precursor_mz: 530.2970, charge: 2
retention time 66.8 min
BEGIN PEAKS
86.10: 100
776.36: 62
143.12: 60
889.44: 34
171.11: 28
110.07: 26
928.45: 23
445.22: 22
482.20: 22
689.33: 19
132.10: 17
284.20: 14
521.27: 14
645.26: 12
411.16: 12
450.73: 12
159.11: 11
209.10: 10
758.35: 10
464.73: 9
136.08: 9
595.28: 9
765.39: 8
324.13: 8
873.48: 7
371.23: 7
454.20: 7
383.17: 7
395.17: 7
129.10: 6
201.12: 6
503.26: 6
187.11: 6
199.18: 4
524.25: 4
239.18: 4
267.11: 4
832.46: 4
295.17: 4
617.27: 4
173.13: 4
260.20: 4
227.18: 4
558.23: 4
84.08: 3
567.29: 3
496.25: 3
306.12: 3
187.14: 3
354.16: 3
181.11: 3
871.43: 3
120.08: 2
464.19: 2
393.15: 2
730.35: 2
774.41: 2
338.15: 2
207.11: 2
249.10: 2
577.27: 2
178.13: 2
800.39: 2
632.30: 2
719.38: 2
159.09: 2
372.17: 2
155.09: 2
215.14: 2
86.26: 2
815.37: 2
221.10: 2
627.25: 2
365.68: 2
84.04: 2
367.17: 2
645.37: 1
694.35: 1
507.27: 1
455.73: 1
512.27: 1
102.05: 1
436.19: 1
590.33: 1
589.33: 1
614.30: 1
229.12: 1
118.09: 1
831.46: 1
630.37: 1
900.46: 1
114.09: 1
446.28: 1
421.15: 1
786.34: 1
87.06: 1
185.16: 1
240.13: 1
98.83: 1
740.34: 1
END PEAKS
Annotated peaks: 132.10 y1, 260.20 y2, 446.28 y3, 645.37 y5, 774.41 y6, 873.48 y7, 187.11 b2, 800.39 b7, 114.09 y1-H2O, 159.11 a2, 84.04 E-H2O immonium, 84.08 K-NH3 immonium, 86.10 L/I immonium, 102.05 E immonium, 159.09 W immonium
Rank 1: SVVEQAWKL
How sure: very high, 98%
Mods: none; Mass error: +3.2 ppm; Protein match: Sacsin (SACS, Q9NZJ4); Position in protein: 4312-4320; Residues the ladder does not order: S1-V2, Q5-A6
Apparently also in the isolation window: GLLSGEHAYL (2+), giving 171.11 b2, 284.20 b3, 295.17 y2, 371.23 b4, 503.26 y4, 632.30 y5, 689.33 y6, 694.35 b7, 765.39 b8, 776.36 y7, 889.44 y8, 928.45 b9

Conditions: The biological source of the sample is Homo sapiens. The sample: run type: fraction series; strain: SK-N-MC expressing HLA-A*02:01; material: cells; health: Ewing sarcoma; treatment: interferon gamma; dose: 100 IU/mL; time: 24 h; extract: HLA class I peptides (bb7.2 immunoprecipitation); fraction: 3. No protease was used to prepare these peptides. Instrument: Orbitrap Fusion (fragmentation by HCD).